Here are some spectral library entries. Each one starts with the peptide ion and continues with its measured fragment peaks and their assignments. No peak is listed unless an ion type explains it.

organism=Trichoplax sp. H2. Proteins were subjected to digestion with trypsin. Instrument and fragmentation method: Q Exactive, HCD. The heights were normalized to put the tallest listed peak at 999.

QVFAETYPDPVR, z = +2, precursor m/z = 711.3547
101.071 66 a1
120.081 710 immonium F
136.075 111 immonium Y
169.133 84 int(PV-CO)
175.118 219 y1
191.117 102 int(FA-CO)
197.128 109 int(PV)
200.139 842 a2
201.086 111 int(AE)
210.123 252 b2-H2O
211.107 64 b2-NH3
219.112 112 int(FA)
228.134 373 b2
284.123 49 int(AET-H2O)
302.134 48 int(AET)
318.181 22 int(VFA)
348.154 66 int(FAE)
354.212 53 y3-NH3
357.191 93 b3-H2O
358.175 310 b3-NH3
371.239 999 y3
375.202 119 b3
429.213 135 b4-NH3
449.204 25 int(FAET)
486.269 23 y4
557.269 68 b5-H2O
566.290 52 y5-NH3
583.320 485 y5
658.316 28 b6-H2O
702.349 247 p-H2O^2
746.383 185 y6
847.429 317 y7
976.473 247 y8
1033.465 79 b9-H2O
1047.509 274 y9
1194.576 497 y10
Posterior probability: 99%

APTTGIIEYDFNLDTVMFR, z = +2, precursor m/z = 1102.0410
169.096 232 b2
175.119 384 y1
199.107 72 int(PT)
201.122 79 int(TV)
228.132 64 int(NL)
252.132 83 b3-H2O
272.158 111 int(TGI)
322.184 185 y2
353.181 86 b4-H2O
357.174 103 int(PTTG)
410.201 102 b5-H2O
428.211 237 b5
453.225 124 y3
470.259 259 int(PTTGI)
513.301 586 a6
523.282 203 b6-H2O
541.299 430 b6
583.339 66 int(PTTGII)
626.385 89 a7
653.346 390 y5
654.376 392 b7
768.371 81 y6
783.420 101 b8
995.495 170 y8
1066.523 64 y18^2
1093.524 65 p-NH3^2
1142.552 464 y9
1257.586 527 y10
1417.717 70 b13-H2O
1420.651 701 y11
1531.691 112 y12-H2O
1549.696 999 y12
1662.776 888 y13
1832.884 118 y15
Posterior probability: 99%

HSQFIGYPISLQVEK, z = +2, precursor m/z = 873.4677
120.080 182 immonium F
129.102 334 y1-H2O
130.085 152 y1-NH3
136.075 138 immonium Y
147.112 488 y1
183.111 86 int(IS-H2O)
201.123 166 int(IS)
216.097 87 int(SQ)
225.098 999 b2
242.149 314 int(LQ)
258.144 98 y2-H2O
276.155 147 y2
329.180 106 int(SLQ)
335.144 145 b3-H2O
353.154 181 b3
375.223 155 y3
472.227 130 a4
486.253 71 y4-NH3
500.226 397 b4
503.284 158 y4
585.316 87 a5
613.311 373 b5
616.367 104 y5
703.399 125 y6
805.397 108 a7
815.382 113 b7-H2O
833.400 486 b7
864.462 178 p-H2O^2
864.958 482 p-NH3^2
913.530 681 y8
1133.615 176 y10
1246.701 103 y11
1247.709 110 y11 iso1
1393.767 171 y12
1504.817 146 y13-NH3
1521.845 86 y13
Posterior probability: 99%